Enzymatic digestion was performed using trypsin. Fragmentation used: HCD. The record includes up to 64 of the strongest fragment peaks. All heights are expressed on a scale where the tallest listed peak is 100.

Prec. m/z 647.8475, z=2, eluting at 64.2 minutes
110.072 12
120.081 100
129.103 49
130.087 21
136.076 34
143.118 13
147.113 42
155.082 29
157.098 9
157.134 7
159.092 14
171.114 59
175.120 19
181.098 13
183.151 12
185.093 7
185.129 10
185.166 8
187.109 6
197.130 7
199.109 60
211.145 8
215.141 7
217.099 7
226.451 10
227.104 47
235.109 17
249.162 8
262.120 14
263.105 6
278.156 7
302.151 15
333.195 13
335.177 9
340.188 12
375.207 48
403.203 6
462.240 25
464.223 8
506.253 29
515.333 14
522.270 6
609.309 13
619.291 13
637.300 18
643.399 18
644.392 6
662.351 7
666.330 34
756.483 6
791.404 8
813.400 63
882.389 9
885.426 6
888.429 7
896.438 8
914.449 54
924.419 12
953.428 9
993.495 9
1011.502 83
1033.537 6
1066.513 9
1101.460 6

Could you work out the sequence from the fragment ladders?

Neutral precursor mass: 1293.680 Da, from m/z 647.8475 at charge 2+.

Reading from the C-terminal end, the y series starts at water plus a proton (19.018):
y1 147.113: +128.095 = K
y2 278.156: +131.043 = M
y3 375.207: +97.051 = P
y4 462.240: +87.033 = S
y5 609.309: +147.069 = F
y6 666.330: +57.021 = G
y7 813.400: +147.070 = F
y8 914.449: +101.049 = T
y9 1011.502: +97.053 = P
Subtracting the last y ion from MH+: 283.19 = a stretch of undetermined residues

Partial sequence: [283.19]PTFGFSPMK.

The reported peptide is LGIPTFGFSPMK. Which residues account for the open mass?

283.19 Da is LGI, whose residues add up to 283.190.
The peptide's calculated mass is 1293.679 Da.

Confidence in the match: secure
Identified fragments:
y1 +K: 147.113
y2 +M: 278.156
y3 +P: 375.207
y4 +S: 462.240
y5 +F: 609.309
y6 +G: 666.330
y7 +F: 813.400
y8 +T: 914.449
y9 +P: 1011.502
y9^2: 506.253
b2 +LG: 171.114
y1-H2O: 129.103
y1-NH3: 130.087
y8-H2O: 896.438
y9-H2O: 993.495
a2: 143.118
SP-CO internal: 157.098
PT-H2O internal: 181.098
IP-CO internal: 183.151
SP internal: 185.093
PT internal: 199.109
IP internal: 211.145
FS-H2O internal: 217.099
FS internal: 235.109
PTFGFS internal: 637.300
immonium F: 120.081